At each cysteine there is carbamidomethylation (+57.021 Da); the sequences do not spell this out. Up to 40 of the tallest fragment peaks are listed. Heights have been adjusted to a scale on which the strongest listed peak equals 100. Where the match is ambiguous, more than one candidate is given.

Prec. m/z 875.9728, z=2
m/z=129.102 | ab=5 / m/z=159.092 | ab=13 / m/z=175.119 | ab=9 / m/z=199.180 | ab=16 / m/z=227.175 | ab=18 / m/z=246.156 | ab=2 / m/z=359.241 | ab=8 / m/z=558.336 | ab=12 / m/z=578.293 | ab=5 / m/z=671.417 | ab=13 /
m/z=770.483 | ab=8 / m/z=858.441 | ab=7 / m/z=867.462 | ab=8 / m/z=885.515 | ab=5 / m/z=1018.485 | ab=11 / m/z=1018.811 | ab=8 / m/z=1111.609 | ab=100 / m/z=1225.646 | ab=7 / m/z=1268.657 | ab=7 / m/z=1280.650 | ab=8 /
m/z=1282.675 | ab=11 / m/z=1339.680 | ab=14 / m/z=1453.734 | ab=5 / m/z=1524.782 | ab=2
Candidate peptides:
#1 LLANGGNPEDVLAQLAR	confident
Mods: none | Formula: C75H127N23O25 | Theoretical neutral mass: 1749.9373 Da | Backbone bonds with an ion: 13 of 16 | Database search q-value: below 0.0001 | Species: Pseudomonas putida | Precursor neutral mass: 1749.931 Da
Matched peaks: y1 at 175.119, a2 at 199.180, b2 at 227.175, y2 at 246.156, y3 at 359.241, y5 at 558.336, y6 at 671.417, y7 at 770.483, p-17^2+ at 867.462, y8 at 885.515, y10 at 1111.609, y11 at 1225.646, y12 at 1282.675, y13 at 1339.680, y14 at 1453.734, y15 at 1524.782

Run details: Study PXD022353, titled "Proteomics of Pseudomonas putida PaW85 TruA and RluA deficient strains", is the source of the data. Taxonomy: Pseudomonas putida KT2440. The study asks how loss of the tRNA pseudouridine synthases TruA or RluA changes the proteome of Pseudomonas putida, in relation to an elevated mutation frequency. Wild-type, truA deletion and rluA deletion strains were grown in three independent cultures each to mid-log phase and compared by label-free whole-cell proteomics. Sample conditions: strain: PaW85 (KT2440 isogenic); material: whole cells; genotype: rluA deletion; medium: M9 glucose + casamino acids; time: mid-log phase. The proteins underwent trypsin digestion. Instrument: LTQ Orbitrap XL.